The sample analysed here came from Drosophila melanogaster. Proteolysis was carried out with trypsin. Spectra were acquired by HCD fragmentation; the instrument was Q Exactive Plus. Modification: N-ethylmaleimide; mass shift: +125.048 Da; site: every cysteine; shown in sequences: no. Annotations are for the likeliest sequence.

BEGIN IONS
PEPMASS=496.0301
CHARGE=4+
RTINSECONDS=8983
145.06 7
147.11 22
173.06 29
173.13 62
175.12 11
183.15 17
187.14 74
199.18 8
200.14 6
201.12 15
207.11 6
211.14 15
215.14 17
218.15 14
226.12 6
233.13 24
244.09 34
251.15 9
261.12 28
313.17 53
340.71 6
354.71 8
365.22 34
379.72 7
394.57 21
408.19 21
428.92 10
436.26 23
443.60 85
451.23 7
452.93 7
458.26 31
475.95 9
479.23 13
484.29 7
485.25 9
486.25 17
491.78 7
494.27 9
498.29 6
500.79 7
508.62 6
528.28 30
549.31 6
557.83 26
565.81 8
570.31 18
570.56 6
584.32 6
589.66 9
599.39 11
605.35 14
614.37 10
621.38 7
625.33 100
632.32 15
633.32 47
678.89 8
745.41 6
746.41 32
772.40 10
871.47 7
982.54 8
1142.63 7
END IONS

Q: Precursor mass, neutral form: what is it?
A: The m/z less the proton mass (1.00728), all multiplied by 4, is 1980.091 Da.

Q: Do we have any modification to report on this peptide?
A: Nope.

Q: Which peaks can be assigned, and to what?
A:
147.11  y1
218.15  y2
365.22  y3
528.28  y4
625.33  y5
313.17  y5++
772.40  y6
982.54  y8
491.78  y8++
508.62  y12+++
589.66  y14+++
215.14  b2
458.26  b4
354.71  b6++
871.47  b7
605.35  b10++
678.89  b11++
452.93  b11+++
200.14  y2-H2O
201.12  y2-NH3
187.14  a2
408.19  int. FPY
479.23  int. PYFA
494.27  int. KDLH

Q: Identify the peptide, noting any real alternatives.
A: TLKDLHYKPLFPYFAK - 99%

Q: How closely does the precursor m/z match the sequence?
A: Since the calculated m/z is 496.0291, the error works out to +2.0 ppm.

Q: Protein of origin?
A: Isoleucine--tRNA ligase, cytoplasmic (IleRS, Q8MSW0), residues 291 to 306.

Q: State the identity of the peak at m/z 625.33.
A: Peak at m/z 625.33, assigned y5: the last 5 residues (PYFAK), charge 1+.

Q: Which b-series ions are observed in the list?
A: b2, b4, b6, b7, b10 and b11.